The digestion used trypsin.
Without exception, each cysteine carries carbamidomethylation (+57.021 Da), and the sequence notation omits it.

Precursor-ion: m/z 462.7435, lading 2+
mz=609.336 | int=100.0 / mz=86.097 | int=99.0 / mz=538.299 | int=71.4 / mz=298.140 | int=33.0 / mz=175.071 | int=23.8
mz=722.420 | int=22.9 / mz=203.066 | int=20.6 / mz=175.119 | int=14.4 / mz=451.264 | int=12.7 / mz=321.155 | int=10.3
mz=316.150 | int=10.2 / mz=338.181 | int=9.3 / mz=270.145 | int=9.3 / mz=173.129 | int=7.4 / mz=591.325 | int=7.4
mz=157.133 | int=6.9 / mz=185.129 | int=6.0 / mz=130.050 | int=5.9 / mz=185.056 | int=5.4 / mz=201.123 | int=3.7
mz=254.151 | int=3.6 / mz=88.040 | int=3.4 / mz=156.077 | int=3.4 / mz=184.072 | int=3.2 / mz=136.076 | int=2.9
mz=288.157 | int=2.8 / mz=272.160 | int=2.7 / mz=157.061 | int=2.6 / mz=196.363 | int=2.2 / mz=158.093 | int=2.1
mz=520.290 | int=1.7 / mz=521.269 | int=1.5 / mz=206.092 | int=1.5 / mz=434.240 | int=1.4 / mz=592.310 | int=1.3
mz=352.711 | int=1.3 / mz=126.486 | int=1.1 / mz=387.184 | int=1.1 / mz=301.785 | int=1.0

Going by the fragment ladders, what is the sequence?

Precursor: m/z 462.7435; charge: 2+; neutral mass: 923.472 Da.

Beginning at water plus a proton (19.018), read the y ions from the C-terminus:
y1 175.119: +156.101 = R
y2 338.181: +163.062 = Y
y3 451.264: +113.083 = L/I
y4 538.299: +87.035 = S
y5 609.336: +71.037 = A
y6 722.420: +113.084 = L/I
Going from the last y ion to the whole peptide (MH+): 202.06 = a mass that would fit A + M, or D + S

b series, N-terminal residue first, counted from a proton (1.007):
b2 203.066: +202.059 = a mass that would fit A + M, or D + S
b3 316.150: +113.084 = L/I
b4 387.184: +71.034 = A

So far the sequence reads [gap 202.059]LASLYR, with masses in place of the unread parts. Any L could be I.

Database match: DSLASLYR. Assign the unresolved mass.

The gap of 202.059 is DS, calculated 202.059.
Whole peptide: calculated 923.471 Da, measured 923.472.

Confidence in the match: firm
Fragment annotation: immonium L/I = 86.097, a1+ = 88.040, immonium Y = 136.076, internal LA-CO = 157.133, y1-NH3+ = 158.093, internal SL-CO = 173.129, a2+ = 175.071, y1+ = 175.119, b2-H2O+ = 185.056, internal LA = 185.129, internal SL = 201.123, b2+ = 203.066, internal SLA-H2O = 254.151, internal SLA = 272.160, a3+ = 288.157, b3-H2O+ = 298.140, b3+ = 316.150, y2-NH3+ = 321.155, y2+ = 338.181, y6-H2O++ = 352.711, b4+ = 387.184, y3-NH3+ = 434.240, y3+ = 451.264, y4-H2O+ = 520.290, y4-NH3+ = 521.269, y4+ = 538.299, y5-H2O+ = 591.325, y5-NH3+ = 592.310, y5+ = 609.336, y6+ = 722.420